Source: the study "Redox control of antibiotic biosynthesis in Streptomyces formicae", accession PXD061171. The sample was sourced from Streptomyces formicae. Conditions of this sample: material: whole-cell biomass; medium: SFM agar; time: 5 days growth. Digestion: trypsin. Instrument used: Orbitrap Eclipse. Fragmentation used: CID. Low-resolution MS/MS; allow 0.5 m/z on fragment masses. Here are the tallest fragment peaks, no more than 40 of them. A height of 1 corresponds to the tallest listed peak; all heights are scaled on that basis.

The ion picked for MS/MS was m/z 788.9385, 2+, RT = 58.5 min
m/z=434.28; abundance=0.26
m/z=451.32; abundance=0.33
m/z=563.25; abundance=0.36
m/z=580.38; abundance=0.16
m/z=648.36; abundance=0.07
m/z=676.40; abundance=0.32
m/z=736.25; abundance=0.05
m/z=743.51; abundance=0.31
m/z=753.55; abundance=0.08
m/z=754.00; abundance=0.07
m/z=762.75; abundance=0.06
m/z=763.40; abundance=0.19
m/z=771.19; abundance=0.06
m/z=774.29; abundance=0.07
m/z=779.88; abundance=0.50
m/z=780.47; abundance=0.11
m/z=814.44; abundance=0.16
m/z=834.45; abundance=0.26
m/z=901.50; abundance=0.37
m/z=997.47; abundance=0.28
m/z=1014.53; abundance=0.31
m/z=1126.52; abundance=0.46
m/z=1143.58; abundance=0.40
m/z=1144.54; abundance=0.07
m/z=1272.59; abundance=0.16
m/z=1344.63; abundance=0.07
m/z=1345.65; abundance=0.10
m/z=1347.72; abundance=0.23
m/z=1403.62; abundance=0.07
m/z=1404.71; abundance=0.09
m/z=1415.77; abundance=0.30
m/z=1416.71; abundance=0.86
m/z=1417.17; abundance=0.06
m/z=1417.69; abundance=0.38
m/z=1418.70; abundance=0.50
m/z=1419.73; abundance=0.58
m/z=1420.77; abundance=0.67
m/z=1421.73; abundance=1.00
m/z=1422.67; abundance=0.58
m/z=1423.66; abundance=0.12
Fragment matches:
y1 451.32
y2 580.38
y3 743.51
y4 814.44
y5 901.50
y6 1014.53
y7 1143.58
b1 434.28
b2 563.25
b3 676.40
b4 763.40
b5 834.45
b6 997.47
b7 1126.52
a3 648.36
prec-18^2 779.88
y7 iso1 1144.54
Sequence: [TMTpro]-EELSAYEK[TMTpro] (confidence 0.99)
PTMs: a TMTpro tag on the N-terminus and a TMTpro tag on K8 | Formula: C58[13C]14H115N11[15N]4O23 | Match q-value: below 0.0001 | Protein: Iron(III) dicitrate transport system, periplasmic iron-binding protein FecB (KY5_2361c, A0A291Q6N9) | Organism: Streptomyces formicae | Stretches of unproven order: none